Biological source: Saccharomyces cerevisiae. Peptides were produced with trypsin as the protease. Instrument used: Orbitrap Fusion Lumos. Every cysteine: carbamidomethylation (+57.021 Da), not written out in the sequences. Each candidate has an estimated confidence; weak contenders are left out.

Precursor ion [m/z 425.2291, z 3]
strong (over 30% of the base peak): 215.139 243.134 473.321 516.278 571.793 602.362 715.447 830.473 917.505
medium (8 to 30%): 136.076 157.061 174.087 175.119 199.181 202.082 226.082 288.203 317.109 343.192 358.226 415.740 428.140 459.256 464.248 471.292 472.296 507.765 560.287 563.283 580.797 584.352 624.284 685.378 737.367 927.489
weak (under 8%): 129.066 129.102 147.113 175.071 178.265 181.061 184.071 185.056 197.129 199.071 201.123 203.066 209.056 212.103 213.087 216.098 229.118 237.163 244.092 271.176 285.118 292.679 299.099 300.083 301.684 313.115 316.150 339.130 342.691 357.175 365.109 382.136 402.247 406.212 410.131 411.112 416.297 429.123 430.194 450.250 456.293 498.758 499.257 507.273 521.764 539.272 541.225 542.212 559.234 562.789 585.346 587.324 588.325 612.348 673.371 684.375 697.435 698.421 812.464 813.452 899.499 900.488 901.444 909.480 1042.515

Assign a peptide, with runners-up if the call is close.
LENSDLEGKIR
Confidence: firm

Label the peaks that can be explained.
- int NS-CO, 174.087
- int SD-CO, 175.071
- y1, 175.119
- int NS-H2O, 184.071
- int SD-H2O, 185.056
- int DL-CO, 201.123
- int NS, 202.082
- int SD, 203.066
- a2, 215.139
- int EN-CO, 216.098
- int EN-H2O, 226.082
- int DL, 229.118
- y4++, 237.163
- b2, 243.134
- int EN, 244.092
- y2-NH3, 271.176
- y2, 288.203
- y5-H2O++, 292.679
- int NSD-H2O, 299.099
- y5++, 301.684
- int SDL, 316.150
- int NSD, 317.109
- b3, 357.175
- y6++, 358.226
- y7++, 415.740
- y3, 416.297
- int NSDL, 430.194
- y8-H2O++, 450.250
- y4-NH3, 456.293
- y8++, 459.256
- y4, 473.321
- y9-H2O++, 507.273
- y9-NH3++, 507.765
- y9++, 516.278
- b5-H2O, 541.225
- b5-NH3, 542.212
- b5, 559.234
- y10-H2O++, 571.793
- y10++, 580.797
- y5-H2O, 584.352
- y5, 602.362
- y6-H2O, 697.435
- y6-NH3, 698.421
- y6, 715.447
- y7-H2O, 812.464
- y7-NH3, 813.452
- y7, 830.473
- y8-H2O, 899.499
- y8, 917.505

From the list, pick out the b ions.
b2, b3 and b5.

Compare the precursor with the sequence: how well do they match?
The mass error is -1.5 ppm, as the calculated m/z is 425.2297.

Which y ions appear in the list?
y1, y2, y3, y4, y5, y6, y7, y8, y9 and y10.